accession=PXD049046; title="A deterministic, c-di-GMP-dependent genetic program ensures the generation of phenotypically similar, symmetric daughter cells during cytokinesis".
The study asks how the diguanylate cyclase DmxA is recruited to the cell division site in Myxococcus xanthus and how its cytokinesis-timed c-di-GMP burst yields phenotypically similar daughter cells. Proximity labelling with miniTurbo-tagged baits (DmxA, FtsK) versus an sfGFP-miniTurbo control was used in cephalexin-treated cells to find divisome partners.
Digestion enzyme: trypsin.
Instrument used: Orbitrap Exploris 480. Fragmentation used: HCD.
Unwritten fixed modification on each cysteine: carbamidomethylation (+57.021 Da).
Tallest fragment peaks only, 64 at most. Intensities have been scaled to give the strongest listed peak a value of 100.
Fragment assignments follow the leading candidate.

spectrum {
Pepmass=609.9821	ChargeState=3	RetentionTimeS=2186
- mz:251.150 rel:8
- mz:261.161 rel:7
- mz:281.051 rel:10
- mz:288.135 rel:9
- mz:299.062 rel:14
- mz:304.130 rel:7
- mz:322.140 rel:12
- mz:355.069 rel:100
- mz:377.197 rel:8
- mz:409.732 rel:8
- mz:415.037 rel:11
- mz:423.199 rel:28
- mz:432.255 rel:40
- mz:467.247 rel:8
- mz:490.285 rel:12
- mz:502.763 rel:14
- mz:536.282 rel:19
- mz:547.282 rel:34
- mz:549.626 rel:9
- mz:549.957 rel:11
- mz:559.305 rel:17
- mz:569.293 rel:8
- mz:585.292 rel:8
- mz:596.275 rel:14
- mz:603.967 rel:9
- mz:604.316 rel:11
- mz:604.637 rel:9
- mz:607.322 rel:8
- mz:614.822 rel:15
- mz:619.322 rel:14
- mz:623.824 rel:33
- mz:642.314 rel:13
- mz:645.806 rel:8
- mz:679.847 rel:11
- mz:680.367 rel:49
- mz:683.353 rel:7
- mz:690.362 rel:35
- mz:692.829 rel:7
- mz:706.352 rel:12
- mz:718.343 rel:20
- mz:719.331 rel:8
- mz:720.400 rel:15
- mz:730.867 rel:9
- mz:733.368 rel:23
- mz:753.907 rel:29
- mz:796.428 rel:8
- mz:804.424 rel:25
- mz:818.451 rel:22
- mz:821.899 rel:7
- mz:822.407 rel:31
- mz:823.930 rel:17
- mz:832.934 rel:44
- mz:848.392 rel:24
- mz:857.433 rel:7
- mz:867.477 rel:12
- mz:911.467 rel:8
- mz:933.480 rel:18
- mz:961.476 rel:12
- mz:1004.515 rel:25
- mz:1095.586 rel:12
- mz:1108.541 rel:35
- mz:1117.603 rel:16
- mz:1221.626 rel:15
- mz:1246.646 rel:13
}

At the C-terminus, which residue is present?
That is arginine (R).

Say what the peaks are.
261.161: internal FI, 304.130: b3-18, 322.140: b3, 377.197: y3, 409.732: y7^2, 467.247: y8^2, 490.285: y4, 502.763: y9^2, 559.305: y10^2, 603.967: precursor-18^3, 604.316: precursor-17^3, 614.822: y11-18^2, 619.322: y5, 623.824: y11^2, 680.367: y12^2, 690.362: y6, 753.907: y13^2, 804.424: y14^2, 818.451: y7, 823.930: y15-18^2, 832.934: y15^2, 933.480: y8, 1004.515: y9, 1117.603: y10, 1246.646: y11

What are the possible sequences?
1. YGTFIELADKAELAMR: 99%

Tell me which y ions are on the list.
y3, y4, y5, y6, y7, y8, y9, y10, y11, y12, y13, y14 and y15.